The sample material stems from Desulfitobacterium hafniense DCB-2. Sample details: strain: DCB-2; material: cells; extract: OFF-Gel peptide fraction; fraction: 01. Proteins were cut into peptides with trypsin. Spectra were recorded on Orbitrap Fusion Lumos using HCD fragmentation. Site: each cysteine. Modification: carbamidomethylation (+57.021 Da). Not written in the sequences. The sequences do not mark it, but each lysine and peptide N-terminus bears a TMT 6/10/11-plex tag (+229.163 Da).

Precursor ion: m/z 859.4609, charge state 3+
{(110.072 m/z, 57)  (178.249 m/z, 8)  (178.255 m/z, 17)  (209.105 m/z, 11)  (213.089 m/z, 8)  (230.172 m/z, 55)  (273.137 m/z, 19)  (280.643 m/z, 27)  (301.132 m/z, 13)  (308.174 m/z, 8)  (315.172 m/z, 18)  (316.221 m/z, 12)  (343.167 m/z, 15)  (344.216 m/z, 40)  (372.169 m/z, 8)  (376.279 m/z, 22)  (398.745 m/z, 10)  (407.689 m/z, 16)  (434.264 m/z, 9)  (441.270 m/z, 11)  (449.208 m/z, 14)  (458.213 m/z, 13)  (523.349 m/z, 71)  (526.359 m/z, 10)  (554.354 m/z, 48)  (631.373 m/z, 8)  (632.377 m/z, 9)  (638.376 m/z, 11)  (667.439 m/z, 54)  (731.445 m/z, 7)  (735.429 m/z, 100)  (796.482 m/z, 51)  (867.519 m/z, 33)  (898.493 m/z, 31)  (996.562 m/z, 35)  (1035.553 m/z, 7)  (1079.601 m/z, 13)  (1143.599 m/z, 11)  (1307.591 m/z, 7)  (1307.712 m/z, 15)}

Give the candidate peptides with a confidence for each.
NPLIEAEM(+15.99)IDVAHYPDFK, 0.99

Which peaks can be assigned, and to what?
immonium H 110.072, int. AH 209.105, int. PD 213.089, whole tag 230.172, int. HY-28 273.137, int. HY 301.132, int. VAH 308.174, a1 316.221, b1 344.216, int. AHY 372.169, y1 376.279, b2 441.270, y2 523.349, a3 526.359, b3 554.354, y3 638.376, b4 667.439, y4 735.429, b5 796.482, b6 867.519, y5 898.493, b7 996.562, y6 1035.553, b8-64 1079.601, b8 1143.599, b10-64 1307.712